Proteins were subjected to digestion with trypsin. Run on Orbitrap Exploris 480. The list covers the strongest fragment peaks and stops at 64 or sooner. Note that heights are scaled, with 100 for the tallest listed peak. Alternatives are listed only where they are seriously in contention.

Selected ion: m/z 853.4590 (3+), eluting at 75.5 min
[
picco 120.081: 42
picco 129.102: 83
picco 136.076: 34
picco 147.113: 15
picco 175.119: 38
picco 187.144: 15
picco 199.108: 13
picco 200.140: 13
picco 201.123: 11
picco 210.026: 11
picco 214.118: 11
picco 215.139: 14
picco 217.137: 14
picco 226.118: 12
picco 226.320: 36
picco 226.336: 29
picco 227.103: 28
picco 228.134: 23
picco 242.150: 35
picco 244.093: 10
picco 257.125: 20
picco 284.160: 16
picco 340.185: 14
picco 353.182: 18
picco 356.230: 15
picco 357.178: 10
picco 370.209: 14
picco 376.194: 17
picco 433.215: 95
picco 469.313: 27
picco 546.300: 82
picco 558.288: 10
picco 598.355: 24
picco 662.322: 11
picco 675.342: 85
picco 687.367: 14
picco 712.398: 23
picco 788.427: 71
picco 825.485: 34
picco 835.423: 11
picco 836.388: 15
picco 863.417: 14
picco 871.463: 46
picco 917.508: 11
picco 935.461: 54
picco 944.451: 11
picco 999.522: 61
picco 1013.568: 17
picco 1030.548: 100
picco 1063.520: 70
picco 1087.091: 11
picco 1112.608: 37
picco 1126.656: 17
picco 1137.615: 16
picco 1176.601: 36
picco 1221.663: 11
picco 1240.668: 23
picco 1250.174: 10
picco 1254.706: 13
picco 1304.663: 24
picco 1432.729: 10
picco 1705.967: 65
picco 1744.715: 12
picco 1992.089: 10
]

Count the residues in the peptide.
Length: 22 residues.

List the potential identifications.
INKIENISTLQQLQM[Oxidation]LELGSNR [99%]

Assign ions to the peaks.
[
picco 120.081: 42 ?
picco 129.102: 83 ?
picco 136.076: 34 ?
picco 147.113: 15 ?
picco 175.119: 38 y1
picco 187.144: 15 int TL-CO
picco 199.108: 13 ?
picco 200.140: 13 a2
picco 201.123: 11 int IS
picco 210.026: 11 ?
picco 214.118: 11 ?
picco 215.139: 14 int TL
picco 217.137: 14 ?
picco 226.118: 12 ?
picco 226.320: 36 ?
picco 226.336: 29 ?
picco 227.103: 28 ?
picco 228.134: 23 b2
picco 242.150: 35 int LQ
picco 244.093: 10 int EN
picco 257.125: 20 int QQ
picco 284.160: 16 ?
picco 340.185: 14 ?
picco 353.182: 18 ?
picco 356.230: 15 b3
picco 357.178: 10 int IEN
picco 370.209: 14 int LQQ
picco 376.194: 17 y3
picco 433.215: 95 y4
picco 469.313: 27 b4
picco 546.300: 82 y5
picco 558.288: 10 ?
picco 598.355: 24 b5
picco 662.322: 11 ?
picco 675.342: 85 y6
picco 687.367: 14 ?
picco 712.398: 23 b6
picco 788.427: 71 y7
picco 825.485: 34 b7
picco 835.423: 11 ?
picco 836.388: 15 ?
picco 863.417: 14 ?
picco 871.463: 46 y8-CH4SO
picco 917.508: 11 ?
picco 935.461: 54 y8
picco 944.451: 11 ?
picco 999.522: 61 y9-CH4SO
picco 1013.568: 17 b9
picco 1030.548: 100 ?
picco 1063.520: 70 y9
picco 1087.091: 11 ?
picco 1112.608: 37 y10-CH4SO
picco 1126.656: 17 b10
picco 1137.615: 16 ?
picco 1176.601: 36 y10
picco 1221.663: 11 ?
picco 1240.668: 23 y11-CH4SO
picco 1250.174: 10 ?
picco 1254.706: 13 b11
picco 1304.663: 24 y11
picco 1432.729: 10 y12
picco 1705.967: 65 ?
picco 1744.715: 12 ?
picco 1992.089: 10 ?
]